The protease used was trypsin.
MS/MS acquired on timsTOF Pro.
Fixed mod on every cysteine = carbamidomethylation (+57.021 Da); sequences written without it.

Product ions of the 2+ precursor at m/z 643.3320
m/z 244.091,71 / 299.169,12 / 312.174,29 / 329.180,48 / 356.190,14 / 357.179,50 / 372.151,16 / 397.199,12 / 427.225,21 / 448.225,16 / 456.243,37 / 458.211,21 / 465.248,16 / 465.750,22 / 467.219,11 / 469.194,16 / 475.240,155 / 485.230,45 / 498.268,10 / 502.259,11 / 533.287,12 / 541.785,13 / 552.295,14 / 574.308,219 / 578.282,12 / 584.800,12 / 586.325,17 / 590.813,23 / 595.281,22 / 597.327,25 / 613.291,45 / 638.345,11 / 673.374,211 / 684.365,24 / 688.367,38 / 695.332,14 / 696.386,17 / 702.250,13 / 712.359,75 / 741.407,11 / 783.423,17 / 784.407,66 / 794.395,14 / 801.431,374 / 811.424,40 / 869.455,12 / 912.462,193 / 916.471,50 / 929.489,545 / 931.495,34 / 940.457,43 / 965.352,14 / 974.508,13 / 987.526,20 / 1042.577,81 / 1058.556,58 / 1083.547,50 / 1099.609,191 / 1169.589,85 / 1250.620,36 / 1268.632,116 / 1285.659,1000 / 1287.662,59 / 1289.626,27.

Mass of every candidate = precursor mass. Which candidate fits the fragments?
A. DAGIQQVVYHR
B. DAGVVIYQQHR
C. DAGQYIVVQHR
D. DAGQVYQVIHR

(A)
Matched b and y ions: 15 for A, 5 for B, 6 for C and 6 for D.

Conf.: firm
Peak assignments:
244.091: b3
299.169: internal GIQ
312.174: y2
329.180: a4
356.190: internal QQV
357.179: b4
427.225: internal GIQQ
458.211: y3-NH3
465.248: y7²⁺
467.219: b5-H2O
475.240: y3
485.230: b5
541.785: y9-NH3²⁺
574.308: y4
595.281: b6-H2O
613.291: b6
673.374: y5
684.365: a7
695.332: b7-NH3
712.359: b7
784.407: y6-NH3
794.395: b8-NH3
801.431: y6
811.424: b8
912.462: y7-NH3
929.489: y7
1042.577: y8
1099.609: y9
1285.659: precursor